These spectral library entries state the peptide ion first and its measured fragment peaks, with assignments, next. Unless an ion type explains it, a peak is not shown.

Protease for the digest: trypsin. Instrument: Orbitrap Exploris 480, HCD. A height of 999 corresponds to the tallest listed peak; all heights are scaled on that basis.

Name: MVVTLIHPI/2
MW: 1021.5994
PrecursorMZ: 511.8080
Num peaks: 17
110.070 351 imm(H)
132.101 49 y1
203.120 999 a2
211.143 667 y2-H2O
229.153 667 y2
231.115 377 b2
296.194 52 int. VTL-H2O
314.206 44 int. VTL
330.185 35 b3
348.201 91 y3-H2O
364.232 68 int. LIH
366.211 167 y3
465.279 112 int. TLIH
592.373 45 y5
693.424 135 y6
792.492 132 y7
891.563 32 y8
Conf.: near certain, 99%

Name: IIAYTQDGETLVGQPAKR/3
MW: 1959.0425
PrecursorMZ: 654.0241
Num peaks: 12
136.075 858 imm(Y)
175.118 550 y1
199.179 999 a2
227.174 456 b2
471.304 262 y4
656.379 443 y6
750.382 119 y14++
755.444 278 y7
867.445 164 y16++
969.599 171 y9
1155.643 207 y11
1270.666 157 y12
Conf.: near certain, 99%

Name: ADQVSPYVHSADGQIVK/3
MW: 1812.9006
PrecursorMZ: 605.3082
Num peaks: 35
110.071 849 imm(H)
129.102 776 y1-H2O
130.086 343 y1-NH3
136.075 499 imm(Y)
147.112 698 y1
157.097 176 int. SP-CO
159.076 517 a2
185.092 151 int. SP
187.071 731 b2
200.139 337 int. QV-CO
228.134 158 int. QV
233.128 225 int. PY-CO
237.135 168 int. VH
244.092 535 int. DQ
246.181 372 y2
261.123 342 int. PY
315.129 806 b3
348.154 439 int. SPY
447.223 168 int. VSPY
477.752 370 y9++
527.288 162 y10++
544.345 273 y5
584.282 143 int. PYVHS
608.818 129 y11++
657.344 766 y12++
659.372 125 y6
691.854 115 y13-H2O++
692.347 146 y13-NH3++
700.859 645 y13++
730.407 209 y7
817.438 711 y8
954.498 999 y9
1053.558 259 y10
1155.531 131 b11
1216.626 127 y11
Conf.: near certain, 99%

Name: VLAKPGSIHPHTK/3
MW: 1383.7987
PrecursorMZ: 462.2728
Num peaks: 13
110.071 432 imm(H)
129.102 999 y1-H2O
130.086 138 y1-NH3
147.113 267 y1
185.165 218 a2
213.160 80 b2
248.159 43 y2
258.146 37 int. GSI
464.258 53 y4-H2O
478.255 51 y9-H2O++
482.272 143 y4
487.265 152 y9++
973.521 183 y9
Conf.: near certain, 99%

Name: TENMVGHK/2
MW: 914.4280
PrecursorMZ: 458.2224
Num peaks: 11
110.071 350 imm(H)
129.102 999 y1-H2O
130.086 241 y1-NH3
147.113 603 y1
203.102 305 a2
213.087 62 b2-H2O
231.096 172 b2
341.192 99 y3
440.259 93 y4
571.302 63 y5
685.343 144 y6
Conf.: near certain, 98%